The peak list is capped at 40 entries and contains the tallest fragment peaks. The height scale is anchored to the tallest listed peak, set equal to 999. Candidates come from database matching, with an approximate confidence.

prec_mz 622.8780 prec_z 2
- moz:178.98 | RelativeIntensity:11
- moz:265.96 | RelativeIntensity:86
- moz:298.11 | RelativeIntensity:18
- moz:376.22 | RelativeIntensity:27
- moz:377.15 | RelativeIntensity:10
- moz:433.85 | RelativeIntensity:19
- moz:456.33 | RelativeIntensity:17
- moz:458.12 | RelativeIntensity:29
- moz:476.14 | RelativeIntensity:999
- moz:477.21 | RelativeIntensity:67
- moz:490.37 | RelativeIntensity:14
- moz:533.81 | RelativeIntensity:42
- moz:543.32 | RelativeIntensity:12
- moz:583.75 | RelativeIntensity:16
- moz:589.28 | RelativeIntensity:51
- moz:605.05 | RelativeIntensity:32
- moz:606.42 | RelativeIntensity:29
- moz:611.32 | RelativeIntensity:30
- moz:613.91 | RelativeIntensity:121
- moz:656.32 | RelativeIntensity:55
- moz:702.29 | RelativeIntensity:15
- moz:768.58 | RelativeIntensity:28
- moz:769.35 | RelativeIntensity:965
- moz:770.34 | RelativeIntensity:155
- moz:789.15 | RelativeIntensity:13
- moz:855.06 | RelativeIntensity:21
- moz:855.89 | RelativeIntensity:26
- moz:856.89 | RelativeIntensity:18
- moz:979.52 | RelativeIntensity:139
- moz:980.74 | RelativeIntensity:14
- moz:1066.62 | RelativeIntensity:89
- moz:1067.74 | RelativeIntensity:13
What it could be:
1. [+229.1629]-LLSLLPLSC[+57.0215]	0.99
Mods: a TMT 6/10/11-plex tag on the N-terminus and carbamidomethylation on C9; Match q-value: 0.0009; From protein: Sodium-dependent multivitamin transporter (SLC5A6, Q9Y289); Protein positions: 569-577; Precursor neutral mass: 1243.741 Da; Peptide ends: one end was not made by the enzyme
Ions assigned: [(178.98, "y1+"), (265.96, "y2+"), (458.12, "y4-H2O+"), (476.14, "y4+"), (477.21, "y4+ iso1"), (543.32, "b3+"), (589.28, "y5+"), (613.91, "precursor-H2O++"), (656.32, "b4+"), (769.35, "b5+"), (770.34, "b5+ iso1"), (979.52, "b7+"), (1066.62, "b8+"), (1067.74, "b8+ iso1")]

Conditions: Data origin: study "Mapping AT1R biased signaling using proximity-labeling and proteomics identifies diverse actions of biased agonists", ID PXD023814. Derived from Homo sapiens. Sample details: material: cells (streptavidin-enriched proximity-labeled proteins); genotype: doxycycline-inducible AT1R-APEX overexpression; extract: biotin-streptavidin enrichment; method: TMT multiplexed labeling, Orbitrap. Proteolysis: trypsin. MS/MS fragmentation: CID. Fragment tolerance: 0.5 m/z.